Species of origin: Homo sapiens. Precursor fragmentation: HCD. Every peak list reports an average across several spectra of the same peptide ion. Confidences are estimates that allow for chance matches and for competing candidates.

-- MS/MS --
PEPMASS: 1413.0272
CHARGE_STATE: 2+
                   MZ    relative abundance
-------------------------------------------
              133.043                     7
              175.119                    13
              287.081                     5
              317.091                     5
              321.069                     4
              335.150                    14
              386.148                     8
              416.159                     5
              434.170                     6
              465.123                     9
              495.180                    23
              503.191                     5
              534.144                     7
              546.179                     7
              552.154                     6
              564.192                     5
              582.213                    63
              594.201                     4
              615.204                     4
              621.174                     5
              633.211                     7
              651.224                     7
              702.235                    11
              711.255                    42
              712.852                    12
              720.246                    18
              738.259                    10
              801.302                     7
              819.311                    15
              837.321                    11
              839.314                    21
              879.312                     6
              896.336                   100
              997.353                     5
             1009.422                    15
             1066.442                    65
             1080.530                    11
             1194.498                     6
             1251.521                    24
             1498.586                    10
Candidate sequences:
1. VSSC(+57.02)C(+57.02)GSVC(+57.02)SDQSC(+57.02)GQGLGQESC(+57.02)C(+57.02)R [0.99]
Formula: C102H169N37O45S6
Calculated monoisotopic mass: 2824.0398 Da
Matched intensity: 84%
Taxon: Homo sapiens
Order taken from the database: V1-C4, S10-Q12, S13-C14
Ions assigned: 133.043 imm. C(cam); 175.119 y1; 321.069 int C(+57.02)C(+57.02); 335.150 y2; 416.159 b4-H2O; 434.170 b4; 465.123 int SC(+57.02)C(+57.02)G; 495.180 y3; 582.213 y4; 594.201 b5; 633.211 b6-H2O; 651.224 b6; 711.255 y5; 720.246 b7-H2O; 738.259 b7; 819.311 b8-H2O; 837.321 b8; 839.314 y6; 879.312 y7-NH3; 896.336 y7; 997.353 b9; 1009.422 y8; 1066.442 y9; 1194.498 y10; 1251.521 y11; 1498.586 y13